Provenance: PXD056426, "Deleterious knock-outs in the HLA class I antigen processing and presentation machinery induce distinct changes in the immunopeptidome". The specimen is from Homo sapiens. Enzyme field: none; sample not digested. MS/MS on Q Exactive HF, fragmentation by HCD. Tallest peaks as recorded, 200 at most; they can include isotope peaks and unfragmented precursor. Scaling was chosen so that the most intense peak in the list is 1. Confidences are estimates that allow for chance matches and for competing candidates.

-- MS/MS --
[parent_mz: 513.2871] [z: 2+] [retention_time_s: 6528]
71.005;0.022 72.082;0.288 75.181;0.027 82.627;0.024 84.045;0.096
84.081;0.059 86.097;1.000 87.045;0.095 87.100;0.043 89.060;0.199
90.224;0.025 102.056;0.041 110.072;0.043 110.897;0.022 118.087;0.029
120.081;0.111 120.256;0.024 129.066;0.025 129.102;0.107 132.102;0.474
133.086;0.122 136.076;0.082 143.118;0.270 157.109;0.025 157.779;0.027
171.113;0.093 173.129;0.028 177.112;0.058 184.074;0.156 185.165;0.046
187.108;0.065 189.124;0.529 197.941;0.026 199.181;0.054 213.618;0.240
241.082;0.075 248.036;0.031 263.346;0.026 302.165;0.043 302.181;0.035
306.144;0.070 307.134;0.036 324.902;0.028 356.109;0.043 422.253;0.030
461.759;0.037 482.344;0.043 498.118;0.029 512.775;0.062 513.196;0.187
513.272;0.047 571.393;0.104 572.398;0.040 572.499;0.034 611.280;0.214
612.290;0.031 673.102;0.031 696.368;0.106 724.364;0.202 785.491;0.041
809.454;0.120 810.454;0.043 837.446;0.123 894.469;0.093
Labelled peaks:
132.102 y1 +L
189.124 y2 +G
571.393 y5 +RLI
785.491 y7 +DV
241.082 b2 +(-17.03)-QE
356.109 b3 +D
611.280 b5 +VR
306.144 b5++
724.364 b6 +L
837.446 b7 +I
894.469 b8 +G
171.113 y2-H2O
84.045 a1
696.368 a6
809.454 a7
482.344 int(VRLI)
72.082 imm V
86.097 imm L/I
102.056 imm E
87.100 imm L/I 13C
572.398 y5 13C
810.454 a7 13C
Peptide matches:
1. (-17.03)-QEDVRLIGL [0.99]
Molecular formula: C45H76N12O15; Bonds covered: 7 of 8; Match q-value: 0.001; Protein: U5 small nuclear ribonucleoprotein 200 kDa helicase (SNRNP200, O75643); Protein positions: 643-651; Species: Homo sapiens; Neutral mass: 1024.560 Da